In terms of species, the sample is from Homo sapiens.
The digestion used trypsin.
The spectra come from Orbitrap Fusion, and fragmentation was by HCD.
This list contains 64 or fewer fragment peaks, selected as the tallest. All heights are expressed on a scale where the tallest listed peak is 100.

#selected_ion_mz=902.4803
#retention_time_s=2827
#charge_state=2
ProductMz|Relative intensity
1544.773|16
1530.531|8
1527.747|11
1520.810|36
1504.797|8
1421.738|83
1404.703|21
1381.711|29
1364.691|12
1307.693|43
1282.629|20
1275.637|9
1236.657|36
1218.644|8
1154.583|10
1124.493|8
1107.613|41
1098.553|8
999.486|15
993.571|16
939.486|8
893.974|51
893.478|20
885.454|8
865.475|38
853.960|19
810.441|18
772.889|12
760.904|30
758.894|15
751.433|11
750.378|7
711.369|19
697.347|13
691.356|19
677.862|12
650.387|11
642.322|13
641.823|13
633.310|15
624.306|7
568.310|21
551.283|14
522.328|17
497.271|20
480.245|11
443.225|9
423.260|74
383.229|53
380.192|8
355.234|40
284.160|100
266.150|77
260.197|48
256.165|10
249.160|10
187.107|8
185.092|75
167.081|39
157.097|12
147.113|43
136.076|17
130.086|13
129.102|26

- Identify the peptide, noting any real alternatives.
    PSVVNAENKNTQVYLK - confident

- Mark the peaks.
  129.10 → y1-18
130.09 → y1-17
136.08 → imm. Y
147.11 → y1
157.10 → a2
167.08 → b2-18
185.09 → b2
187.11 → internal SV
256.17 → a3
260.20 → y2
266.15 → b3-18
284.16 → b3
355.23 → a4
383.23 → b4
423.26 → y3
443.23 → internal AENK
480.25 → b5-17
497.27 → b5
522.33 → y4
551.28 → b6-17
568.31 → b6
633.31 → b12-17(2+)
641.82 → b12(2+)
642.32 → b12(2+) M+1
650.39 → y5
691.36 → b13(2+)
697.35 → b7
711.37 → y12(2+)
751.43 → y6
760.90 → y13(2+)
772.89 → b14(2+)
810.44 → y14(2+)
853.96 → y15(2+)
865.48 → y7
893.48 → precursor-18(2+)
893.97 → precursor-17(2+)
939.49 → b9
993.57 → y8
1107.61 → y9
1154.58 → b11
1218.64 → y10-18
1236.66 → y10
1282.63 → b12
1307.69 → y11
1364.69 → b13-17
1381.71 → b13
1404.70 → y12-17
1421.74 → y12
1520.81 → y13
1527.75 → b14-17
1544.77 → b14

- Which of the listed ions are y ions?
  y1, y2, y3, y4, y5, y6, y7, y8, y9, y10, y11, y12, y13, y14 and y15.

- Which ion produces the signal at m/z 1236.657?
  The signal at m/z 1236.657 is annotated y10: the last 10 residues (ENKNTQVYLK), charge 1+.

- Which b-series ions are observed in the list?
  b2, b3, b4, b5, b6, b7, b9, b11, b12, b13 and b14.